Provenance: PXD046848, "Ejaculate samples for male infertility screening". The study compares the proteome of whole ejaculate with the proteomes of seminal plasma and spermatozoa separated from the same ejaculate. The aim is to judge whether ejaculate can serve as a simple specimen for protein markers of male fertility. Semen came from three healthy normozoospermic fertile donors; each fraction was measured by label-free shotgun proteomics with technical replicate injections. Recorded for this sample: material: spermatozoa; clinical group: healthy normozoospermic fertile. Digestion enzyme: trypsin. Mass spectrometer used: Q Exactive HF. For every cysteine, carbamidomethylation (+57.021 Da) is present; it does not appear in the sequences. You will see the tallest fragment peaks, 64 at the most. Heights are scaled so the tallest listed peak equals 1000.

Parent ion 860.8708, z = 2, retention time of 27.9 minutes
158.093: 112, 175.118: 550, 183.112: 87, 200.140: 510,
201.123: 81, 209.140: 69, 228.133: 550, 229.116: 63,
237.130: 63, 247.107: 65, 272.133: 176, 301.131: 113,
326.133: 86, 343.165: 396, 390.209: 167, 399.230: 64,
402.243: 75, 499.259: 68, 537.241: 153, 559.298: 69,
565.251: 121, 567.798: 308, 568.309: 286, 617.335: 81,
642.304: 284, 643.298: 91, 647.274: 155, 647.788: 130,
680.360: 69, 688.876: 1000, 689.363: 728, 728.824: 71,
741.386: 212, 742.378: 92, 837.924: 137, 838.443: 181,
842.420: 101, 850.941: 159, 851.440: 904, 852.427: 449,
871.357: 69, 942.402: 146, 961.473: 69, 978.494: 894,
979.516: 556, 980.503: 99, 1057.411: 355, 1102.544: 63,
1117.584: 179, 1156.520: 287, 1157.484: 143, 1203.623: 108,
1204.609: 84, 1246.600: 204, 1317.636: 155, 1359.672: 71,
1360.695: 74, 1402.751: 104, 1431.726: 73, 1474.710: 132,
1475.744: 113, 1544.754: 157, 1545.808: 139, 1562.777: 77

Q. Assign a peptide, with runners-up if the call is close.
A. YTYHVDANDHDQSR, 0.99

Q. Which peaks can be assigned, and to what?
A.
  158.093 y1-NH3
  175.118 y1
  247.107 b2-H2O
  390.209 y3
  565.251 b4
  642.304 y5
  647.274 y11++
  728.824 y12++
  871.357 y7
  942.402 y8
  1057.411 y9
  1156.520 y10

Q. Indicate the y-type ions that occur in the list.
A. y1, y3, y5, y7, y8, y9, y10, y11 and y12.